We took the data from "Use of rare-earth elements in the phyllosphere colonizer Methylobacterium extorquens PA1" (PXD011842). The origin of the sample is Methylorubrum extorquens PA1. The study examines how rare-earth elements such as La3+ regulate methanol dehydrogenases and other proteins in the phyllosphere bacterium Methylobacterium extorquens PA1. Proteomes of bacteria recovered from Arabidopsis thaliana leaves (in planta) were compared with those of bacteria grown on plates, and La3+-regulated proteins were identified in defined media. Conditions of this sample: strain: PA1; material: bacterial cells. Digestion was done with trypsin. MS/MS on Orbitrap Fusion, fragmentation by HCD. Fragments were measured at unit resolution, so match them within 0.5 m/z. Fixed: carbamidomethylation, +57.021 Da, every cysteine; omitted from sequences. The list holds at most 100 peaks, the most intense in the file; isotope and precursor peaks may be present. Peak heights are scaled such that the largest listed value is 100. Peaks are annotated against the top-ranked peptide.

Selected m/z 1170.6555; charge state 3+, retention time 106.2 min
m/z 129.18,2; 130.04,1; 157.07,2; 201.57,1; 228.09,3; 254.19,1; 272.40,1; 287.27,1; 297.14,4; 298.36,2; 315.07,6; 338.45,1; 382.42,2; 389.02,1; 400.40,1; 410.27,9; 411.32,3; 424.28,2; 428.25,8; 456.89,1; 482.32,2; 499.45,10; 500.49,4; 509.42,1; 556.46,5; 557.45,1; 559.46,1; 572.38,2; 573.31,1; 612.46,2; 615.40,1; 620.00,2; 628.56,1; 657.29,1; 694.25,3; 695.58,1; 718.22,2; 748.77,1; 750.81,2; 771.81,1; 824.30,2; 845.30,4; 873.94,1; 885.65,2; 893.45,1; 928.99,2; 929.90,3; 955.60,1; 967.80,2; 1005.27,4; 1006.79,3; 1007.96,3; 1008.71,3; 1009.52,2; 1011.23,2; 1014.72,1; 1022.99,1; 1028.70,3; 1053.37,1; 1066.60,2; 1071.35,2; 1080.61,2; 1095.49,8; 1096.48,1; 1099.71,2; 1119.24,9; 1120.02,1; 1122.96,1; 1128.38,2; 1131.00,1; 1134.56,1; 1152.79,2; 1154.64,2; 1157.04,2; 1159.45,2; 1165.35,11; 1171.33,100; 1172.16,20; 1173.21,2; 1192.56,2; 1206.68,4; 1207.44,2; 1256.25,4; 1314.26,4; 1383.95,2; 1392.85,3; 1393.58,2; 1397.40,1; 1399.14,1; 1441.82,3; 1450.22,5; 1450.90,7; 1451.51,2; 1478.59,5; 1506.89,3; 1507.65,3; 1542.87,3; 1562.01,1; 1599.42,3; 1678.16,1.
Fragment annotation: y6+ at 556.46, y12+ at 1192.56, y20++ at 1006.79, y24++ at 1206.68, y29++ at 1450.22, b1+ at 157.07, b2+ at 228.09, b3+ at 315.07, b4+ at 428.25, b5+ at 499.45, b6+ at 612.46, b9+ at 885.65, b11+ at 1099.71, y16-H2O+ at 1542.87, b3-H2O+ at 297.14, b4-H2O+ at 410.27, a3+ at 287.27, b4-H2O+ iso1 at 411.32, b5+ iso1 at 500.49, y6+ iso1 at 557.45
First choice: [Carbamyl]-LASIALDGTDVASIKPLLKGPTLLAYSSDPVAAAK (40%)